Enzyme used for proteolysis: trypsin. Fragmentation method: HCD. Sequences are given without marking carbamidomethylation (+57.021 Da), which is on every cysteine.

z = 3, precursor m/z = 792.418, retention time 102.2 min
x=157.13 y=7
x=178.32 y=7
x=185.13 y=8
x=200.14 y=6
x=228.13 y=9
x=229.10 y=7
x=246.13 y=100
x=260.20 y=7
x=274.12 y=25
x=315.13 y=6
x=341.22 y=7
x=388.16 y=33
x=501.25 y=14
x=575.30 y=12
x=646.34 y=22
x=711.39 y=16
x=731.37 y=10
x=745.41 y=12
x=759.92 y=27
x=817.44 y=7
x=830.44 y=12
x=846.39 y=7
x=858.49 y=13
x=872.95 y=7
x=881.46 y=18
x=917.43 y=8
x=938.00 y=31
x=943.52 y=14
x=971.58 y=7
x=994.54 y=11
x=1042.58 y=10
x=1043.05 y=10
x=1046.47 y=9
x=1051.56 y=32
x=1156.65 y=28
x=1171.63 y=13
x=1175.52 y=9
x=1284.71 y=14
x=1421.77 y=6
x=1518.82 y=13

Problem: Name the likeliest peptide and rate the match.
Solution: CINLLENPHQGQILVAGEELK [secure, 99%]

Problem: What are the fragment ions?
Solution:
* 200.14 = int IN-CO
* 228.13 = int IN
* 246.13 = a2
* 260.20 = y2
* 274.12 = b2
* 341.22 = int INL
* 388.16 = b3
* 501.25 = b4
* 575.30 = y5
* 646.34 = y6
* 711.39 = y13^2+
* 745.41 = y7
* 759.92 = y14^2+
* 858.49 = y8
* 872.95 = y16-NH3^2+
* 881.46 = y16^2+
* 938.00 = y17^2+
* 971.58 = y9
* 994.54 = y18^2+
* 1043.05 = y19-NH3^2+
* 1051.56 = y19^2+
* 1156.65 = y11
* 1284.71 = y12
* 1421.77 = y13
* 1518.82 = y14

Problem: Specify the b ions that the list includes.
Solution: b2, b3 and b4.